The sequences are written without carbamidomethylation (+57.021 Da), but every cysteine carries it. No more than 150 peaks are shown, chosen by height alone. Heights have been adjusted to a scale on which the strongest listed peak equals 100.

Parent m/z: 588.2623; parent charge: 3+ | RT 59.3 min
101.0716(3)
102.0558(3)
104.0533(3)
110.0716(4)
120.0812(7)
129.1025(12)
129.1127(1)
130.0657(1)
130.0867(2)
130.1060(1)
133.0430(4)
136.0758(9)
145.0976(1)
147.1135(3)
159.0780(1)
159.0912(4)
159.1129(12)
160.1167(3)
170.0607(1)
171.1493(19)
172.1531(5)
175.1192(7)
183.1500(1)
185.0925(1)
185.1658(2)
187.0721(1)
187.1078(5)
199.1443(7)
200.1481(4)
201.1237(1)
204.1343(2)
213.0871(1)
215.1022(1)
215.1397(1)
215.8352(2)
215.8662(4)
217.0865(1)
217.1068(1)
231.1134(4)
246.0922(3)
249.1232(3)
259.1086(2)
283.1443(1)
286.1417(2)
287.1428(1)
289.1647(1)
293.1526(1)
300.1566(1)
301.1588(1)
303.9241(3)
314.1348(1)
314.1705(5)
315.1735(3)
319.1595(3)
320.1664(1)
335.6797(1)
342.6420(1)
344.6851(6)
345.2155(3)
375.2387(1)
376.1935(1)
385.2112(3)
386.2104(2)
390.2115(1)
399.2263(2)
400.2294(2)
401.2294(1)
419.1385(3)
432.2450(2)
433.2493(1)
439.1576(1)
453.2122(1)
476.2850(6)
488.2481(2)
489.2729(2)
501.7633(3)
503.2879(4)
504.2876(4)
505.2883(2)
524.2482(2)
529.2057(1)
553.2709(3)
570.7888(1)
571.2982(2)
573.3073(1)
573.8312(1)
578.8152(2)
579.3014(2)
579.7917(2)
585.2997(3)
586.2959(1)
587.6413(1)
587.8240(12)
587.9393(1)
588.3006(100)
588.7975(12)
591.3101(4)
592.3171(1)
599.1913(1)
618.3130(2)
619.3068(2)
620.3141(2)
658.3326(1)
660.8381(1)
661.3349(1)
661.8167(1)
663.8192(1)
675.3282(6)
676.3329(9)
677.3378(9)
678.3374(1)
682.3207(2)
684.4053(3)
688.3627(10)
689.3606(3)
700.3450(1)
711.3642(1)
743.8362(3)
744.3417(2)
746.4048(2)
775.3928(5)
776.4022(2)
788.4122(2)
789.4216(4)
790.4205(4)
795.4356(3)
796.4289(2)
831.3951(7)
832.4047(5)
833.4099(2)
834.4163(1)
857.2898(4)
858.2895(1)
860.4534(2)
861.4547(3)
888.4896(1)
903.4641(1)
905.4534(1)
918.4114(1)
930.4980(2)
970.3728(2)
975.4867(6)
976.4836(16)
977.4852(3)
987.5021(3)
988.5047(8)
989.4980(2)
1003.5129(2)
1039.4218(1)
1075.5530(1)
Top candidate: EFCADHDISPDTSLR (prob. 99%)
PTMs: only the fixed ones
Precursor mass error: +1.3 ppm
Share of listed intensity explained: 17%
Bond coverage: 11 of 14
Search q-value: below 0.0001
Measured neutral mass: 1761.765 Da
Residues the ladder does not order: E1-F2, A4-D5, S13-L14
Ion assignments:
a1: 102.06
imm H: 110.07
imm F: 120.08
imm R: 129.11
imm C(cam): 133.04
y1: 175.12
a2: 249.12
b2-H2O: 259.11
internal PDT: 314.13
y6-H2O 2+: 335.68
y6 2+: 344.69
y3: 375.24
b3-H2O: 419.14
internal ADHD: 439.16
internal HDIS: 453.21
y4: 476.29
b9-H2O 2+: 529.21
y10 2+: 570.79
y5-H2O: 573.31
y5: 591.31
y5 isotope: 592.32
y12 2+: 663.82
y6: 688.36
y6 isotope: 689.36
y13 2+: 743.84
y13 2+ isotope: 744.34
y7: 775.39
y7 isotope: 776.40
b7-H2O: 857.29
b7-H2O isotope: 858.29
y8: 888.49
b8-H2O: 970.37
y9: 1003.51

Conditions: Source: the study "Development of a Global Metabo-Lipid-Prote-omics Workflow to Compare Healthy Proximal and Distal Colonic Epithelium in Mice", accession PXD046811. The sample originates from Mus musculus. Proximal and distal colonic epithelium of healthy wild-type mice were compared using a combined metabolomics, lipidomics and proteomics workflow. Each colon region was sampled from four mice in three biopsies each. The proteomics data are label-free. Sample details: genotype: wild type; health: healthy. Protease used: trypsin. Instrument = Q Exactive HF-X; fragmentation = HCD.